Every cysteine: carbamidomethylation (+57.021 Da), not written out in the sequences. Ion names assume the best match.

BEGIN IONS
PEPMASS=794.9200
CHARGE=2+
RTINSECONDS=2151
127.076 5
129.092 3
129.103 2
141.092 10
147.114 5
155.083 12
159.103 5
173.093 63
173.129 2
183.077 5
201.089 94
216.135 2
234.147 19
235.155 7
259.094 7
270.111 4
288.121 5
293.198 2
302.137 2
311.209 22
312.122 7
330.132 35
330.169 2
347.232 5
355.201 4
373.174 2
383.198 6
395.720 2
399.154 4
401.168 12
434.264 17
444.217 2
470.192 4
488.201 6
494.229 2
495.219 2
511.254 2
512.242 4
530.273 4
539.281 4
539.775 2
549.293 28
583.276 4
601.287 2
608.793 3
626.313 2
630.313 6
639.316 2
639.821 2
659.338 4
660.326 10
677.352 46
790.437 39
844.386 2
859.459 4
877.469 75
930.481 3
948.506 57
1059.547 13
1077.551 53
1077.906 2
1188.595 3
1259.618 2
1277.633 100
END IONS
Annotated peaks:
147.114: y1 +K
234.147: y2 +S
347.232: y3 +L
434.264: y4 +S
549.293: y5 +D
677.352: y6 +Q
790.437: y7 +L
395.720: y7 2+
877.469: y8 +S
948.506: y9 +A
1077.551: y10 +E
539.281: y10 2+
1277.633: y12 +AE
639.316: y12 2+
129.103: y1-H2O
216.135: y2-H2O
659.338: y6-H2O
660.326: y6-NH3
859.459: y8-H2O
1059.547: y10-H2O
530.273: y10-H2O 2+
1259.618: y12-H2O
630.313: y12-H2O 2+
173.093: internal-AE-CO
183.077: internal-AE-H2O
201.089: internal-AE
259.094: internal-EE
270.111: internal-EAS-H2O
288.121: internal-EAS
312.122: internal-AEE-H2O
330.132: internal-AEE
401.168: internal-AEEA
639.821: y12 2+ isotope
Putative peptide: [Acetyl]-LRAEEASLQDSLSK (secure, 99%)
Error: +9.5 ppm
Matched intensity: 85%
Bond coverage: 11 of 13
Residues the ladder does not order: L1-R2, A3-E4

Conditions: Sample: Homo sapiens. Digestion of the proteins employed trypsin. Tandem mass spectra were obtained by HCD.